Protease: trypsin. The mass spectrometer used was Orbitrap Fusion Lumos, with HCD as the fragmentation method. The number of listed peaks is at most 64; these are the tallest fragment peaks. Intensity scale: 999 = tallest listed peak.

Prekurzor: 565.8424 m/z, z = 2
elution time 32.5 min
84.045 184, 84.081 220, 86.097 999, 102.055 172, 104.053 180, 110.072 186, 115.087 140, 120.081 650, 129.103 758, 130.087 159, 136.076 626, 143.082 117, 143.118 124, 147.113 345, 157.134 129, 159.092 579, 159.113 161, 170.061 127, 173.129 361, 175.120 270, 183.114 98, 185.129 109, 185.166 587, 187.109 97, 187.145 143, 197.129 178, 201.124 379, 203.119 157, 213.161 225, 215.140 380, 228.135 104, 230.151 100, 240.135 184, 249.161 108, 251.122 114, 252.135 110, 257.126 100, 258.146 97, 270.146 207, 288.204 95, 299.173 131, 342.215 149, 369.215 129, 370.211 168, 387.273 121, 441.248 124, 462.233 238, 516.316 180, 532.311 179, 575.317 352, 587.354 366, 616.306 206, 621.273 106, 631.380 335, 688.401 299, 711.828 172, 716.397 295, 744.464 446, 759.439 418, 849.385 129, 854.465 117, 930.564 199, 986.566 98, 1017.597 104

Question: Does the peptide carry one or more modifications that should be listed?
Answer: None to report.

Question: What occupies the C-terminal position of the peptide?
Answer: Lysine, written K.

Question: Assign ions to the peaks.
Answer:
ion	m/z
y1	147.113
y5	532.311
y6	631.380
y7	744.464
y9	930.564
y10	1017.597
b2	201.124
y1-H2O	129.103
y1-NH3	130.087
y5-NH3++	258.146
b2-H2O	183.114
b3-H2O	270.146
b4-H2O	369.215
b9-NH3	854.465
a2	173.129
int. NAI	299.173
K-NH3 immonium	84.081
L/I immonium	86.097

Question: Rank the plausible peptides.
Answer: LSSVIVSNAIK
Conf.: firm
Probable second peptide in the scan: AAGGLAIIGTER, 2+, precursor 564.82. Ions: b2 143.082, y1 175.120, b4 257.126, b5 370.211, b6 441.248, y4 462.233, y5 575.317, y6 688.401, y7 759.439, y10 986.566